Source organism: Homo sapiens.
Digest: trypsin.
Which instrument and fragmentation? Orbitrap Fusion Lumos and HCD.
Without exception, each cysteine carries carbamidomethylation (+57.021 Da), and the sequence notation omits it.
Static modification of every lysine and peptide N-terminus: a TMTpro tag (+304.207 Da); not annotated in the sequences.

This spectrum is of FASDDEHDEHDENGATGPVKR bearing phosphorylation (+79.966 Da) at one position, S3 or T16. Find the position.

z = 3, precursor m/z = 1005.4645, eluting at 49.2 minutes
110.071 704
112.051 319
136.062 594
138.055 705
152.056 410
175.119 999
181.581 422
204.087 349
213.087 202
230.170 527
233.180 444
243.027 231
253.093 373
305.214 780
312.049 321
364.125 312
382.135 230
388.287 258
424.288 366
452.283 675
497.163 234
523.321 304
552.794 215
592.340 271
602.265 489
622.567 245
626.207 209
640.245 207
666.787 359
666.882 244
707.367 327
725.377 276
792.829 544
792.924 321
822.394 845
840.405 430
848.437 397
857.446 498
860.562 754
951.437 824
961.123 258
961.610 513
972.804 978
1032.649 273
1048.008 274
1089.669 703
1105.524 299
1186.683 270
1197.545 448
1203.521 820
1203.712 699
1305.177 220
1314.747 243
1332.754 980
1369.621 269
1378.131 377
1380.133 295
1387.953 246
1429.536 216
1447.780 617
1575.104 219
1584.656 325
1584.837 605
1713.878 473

Ion(s) y8 at 1089.669, y9 at 1203.712 and y10 at 1332.754: match for S3, no match for T16. The modification is assigned to S3: FAS[+79.9663]DDEHDEHDENGATGPVKR.

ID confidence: confident, 99%
Fragment assignments: 110.071: imm H | 175.119: y1 | 253.093: int(HD) | 305.214: intact tag | 364.125: int(DEH-H2O) | 382.135: int(DEH) | 424.288: a1 | 452.283: b1 | 497.163: int(DDEH) | 523.321: b2 | 592.340: b3-H3PO4 | 602.265: b8-H3PO4²⁺ | 666.787: b9-H3PO4²⁺ | 666.882: y10²⁺ | 707.367: b4-H3PO4 | 792.829: b11-H3PO4²⁺ | 792.924: y12²⁺ | 822.394: b5-H3PO4 | 848.437: y13-H2O²⁺ | 857.446: y13²⁺ | 860.562: y5 | 951.437: b6-H3PO4 | 961.610: y6 | 972.804: precursor-H3PO4³⁺ | 1032.649: y7 | 1048.008: y16²⁺ | 1089.669: y8 | 1105.524: y17²⁺ | 1186.683: y9-NH3 | 1197.545: y19-H3PO4²⁺ | 1203.521: b8-H3PO4 | 1203.712: y9 | 1314.747: y10-H2O | 1332.754: y10 | 1447.780: y11 | 1584.656: b11-H3PO4 | 1584.837: y12 | 1713.878: y13